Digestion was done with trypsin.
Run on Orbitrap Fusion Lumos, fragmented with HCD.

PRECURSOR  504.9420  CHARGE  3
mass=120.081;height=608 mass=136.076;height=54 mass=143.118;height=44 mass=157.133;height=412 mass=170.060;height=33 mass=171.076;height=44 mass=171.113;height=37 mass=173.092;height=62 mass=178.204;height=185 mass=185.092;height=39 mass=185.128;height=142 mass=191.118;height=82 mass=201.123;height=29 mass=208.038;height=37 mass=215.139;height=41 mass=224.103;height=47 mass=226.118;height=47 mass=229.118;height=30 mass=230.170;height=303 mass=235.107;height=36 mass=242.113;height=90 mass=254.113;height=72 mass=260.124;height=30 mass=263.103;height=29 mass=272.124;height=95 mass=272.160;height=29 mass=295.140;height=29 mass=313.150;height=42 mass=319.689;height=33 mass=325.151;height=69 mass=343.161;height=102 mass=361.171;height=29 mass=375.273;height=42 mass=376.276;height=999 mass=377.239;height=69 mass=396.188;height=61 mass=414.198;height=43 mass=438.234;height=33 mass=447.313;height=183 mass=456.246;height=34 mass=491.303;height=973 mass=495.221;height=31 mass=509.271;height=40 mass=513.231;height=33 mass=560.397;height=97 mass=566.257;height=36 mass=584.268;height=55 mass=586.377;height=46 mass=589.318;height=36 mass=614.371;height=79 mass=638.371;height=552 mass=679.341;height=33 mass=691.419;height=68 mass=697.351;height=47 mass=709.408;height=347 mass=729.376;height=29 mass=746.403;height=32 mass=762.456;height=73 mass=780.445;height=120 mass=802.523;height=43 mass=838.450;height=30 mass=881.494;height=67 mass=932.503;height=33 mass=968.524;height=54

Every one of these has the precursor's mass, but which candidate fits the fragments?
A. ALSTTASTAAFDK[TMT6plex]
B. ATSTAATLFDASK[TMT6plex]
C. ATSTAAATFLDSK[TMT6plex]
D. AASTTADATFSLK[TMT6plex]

Final answer: A, ALSTTASTAAFDK[TMT6plex].

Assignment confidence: 0.99
Explained peaks: imm(F) 120.081; a2+ 157.133; internal-TA 173.092; b2+ 185.128; internal-LS 201.123; whole tag 230.170; internal-FD-CO 235.107; internal-TAS-H2O 242.113; internal-TAS 260.124; internal-FD 263.103; b3+ 272.160; y3++ 319.689; internal-STTA 361.171; y1+ 376.276; b5-H2O+ 456.246; y2+ 491.303; y3+ 638.371; y4+ 709.408; y5+ 780.445; y6+ 881.494; y7+ 968.524